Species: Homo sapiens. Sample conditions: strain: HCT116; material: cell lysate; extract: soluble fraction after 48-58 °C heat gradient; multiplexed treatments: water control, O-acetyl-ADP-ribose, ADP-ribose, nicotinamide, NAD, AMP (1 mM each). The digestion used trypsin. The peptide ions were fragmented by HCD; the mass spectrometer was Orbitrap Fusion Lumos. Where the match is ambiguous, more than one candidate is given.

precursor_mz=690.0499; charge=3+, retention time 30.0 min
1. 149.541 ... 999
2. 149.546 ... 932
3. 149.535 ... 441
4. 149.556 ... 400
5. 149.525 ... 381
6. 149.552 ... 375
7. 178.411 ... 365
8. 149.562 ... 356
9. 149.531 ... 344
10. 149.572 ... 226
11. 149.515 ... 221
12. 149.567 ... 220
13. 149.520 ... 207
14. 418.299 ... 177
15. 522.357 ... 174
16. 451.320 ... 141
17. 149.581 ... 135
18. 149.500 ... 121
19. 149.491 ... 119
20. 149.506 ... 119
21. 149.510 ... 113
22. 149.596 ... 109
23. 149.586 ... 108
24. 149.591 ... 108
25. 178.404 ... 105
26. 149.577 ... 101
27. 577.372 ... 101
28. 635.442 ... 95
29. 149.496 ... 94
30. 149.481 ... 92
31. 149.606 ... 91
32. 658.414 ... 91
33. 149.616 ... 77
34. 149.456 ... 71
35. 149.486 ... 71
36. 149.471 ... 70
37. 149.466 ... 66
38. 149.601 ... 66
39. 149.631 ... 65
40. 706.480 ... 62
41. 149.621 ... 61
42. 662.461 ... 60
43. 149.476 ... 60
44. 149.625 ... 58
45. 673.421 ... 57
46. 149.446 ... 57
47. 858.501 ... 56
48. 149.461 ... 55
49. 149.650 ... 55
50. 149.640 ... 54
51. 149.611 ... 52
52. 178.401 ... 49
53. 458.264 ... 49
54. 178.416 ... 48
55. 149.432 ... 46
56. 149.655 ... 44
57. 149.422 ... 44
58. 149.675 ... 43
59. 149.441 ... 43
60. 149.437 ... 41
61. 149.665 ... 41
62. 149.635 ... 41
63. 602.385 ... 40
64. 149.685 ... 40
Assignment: (+304.21)-LPSAGQGANDM(+15.99)ALAK(+304.21) (fairly confident)
PTMs: a TMTpro tag on the N-terminus, oxidation on M11 and a TMTpro tag on K15
Molecular formula: C76[13C]14H152N20[15N]4O28S
Calculated monoisotopic mass: 2067.1280 Da
Precursor error: -0.0 ppm
Explained intensity: 9%
Backbone bonds with an ion: 8 of 14
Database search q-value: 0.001
Order not shown by the fragments: P2-S3, G5-Q6, G7-M11
Ion assignments: 418.30 b1; 522.36 y2; 451.32 y1; 635.44 y3; 706.48 y4; 673.42 b4; 858.50 b6; 602.39 b3